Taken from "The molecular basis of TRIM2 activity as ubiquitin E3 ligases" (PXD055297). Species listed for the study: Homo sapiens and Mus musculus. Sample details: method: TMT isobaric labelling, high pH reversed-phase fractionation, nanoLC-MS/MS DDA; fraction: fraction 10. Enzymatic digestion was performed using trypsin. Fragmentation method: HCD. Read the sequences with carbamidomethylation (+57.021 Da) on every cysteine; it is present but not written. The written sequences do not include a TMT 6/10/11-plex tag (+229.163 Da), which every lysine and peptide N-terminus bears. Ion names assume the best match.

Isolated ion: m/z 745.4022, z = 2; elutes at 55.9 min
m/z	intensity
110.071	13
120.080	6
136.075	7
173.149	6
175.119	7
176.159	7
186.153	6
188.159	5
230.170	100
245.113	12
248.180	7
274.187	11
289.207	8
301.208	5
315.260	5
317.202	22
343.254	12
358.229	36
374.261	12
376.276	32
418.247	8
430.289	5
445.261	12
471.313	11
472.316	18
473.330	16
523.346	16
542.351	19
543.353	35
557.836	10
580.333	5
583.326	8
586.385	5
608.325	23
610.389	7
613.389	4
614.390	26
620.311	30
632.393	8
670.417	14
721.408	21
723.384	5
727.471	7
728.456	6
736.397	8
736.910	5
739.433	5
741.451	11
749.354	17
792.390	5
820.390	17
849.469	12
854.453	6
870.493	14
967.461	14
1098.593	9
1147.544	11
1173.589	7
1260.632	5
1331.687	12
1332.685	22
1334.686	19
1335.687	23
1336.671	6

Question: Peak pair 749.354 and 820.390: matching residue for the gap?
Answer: The gap amounts to 71.036; the matching residue is alanine (A) at residue mass 71.037.

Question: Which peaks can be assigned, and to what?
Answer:
376.276 y1 +K
523.346 y2 +F
670.417 y3 +F
741.451 y4 +A
870.493 y5 +E
1173.589 y8 +TSD
317.202 b1 +S
418.247 b2 +T
620.311 b4 +SD
749.354 b5 +E
820.390 b6 +A
967.461 b7 +F
289.207 a1
792.390 a6
736.397 prec-H2O^2
120.080 F immonium
230.170 cleaved tag

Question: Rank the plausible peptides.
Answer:
1. STSDEAFFK | 0.99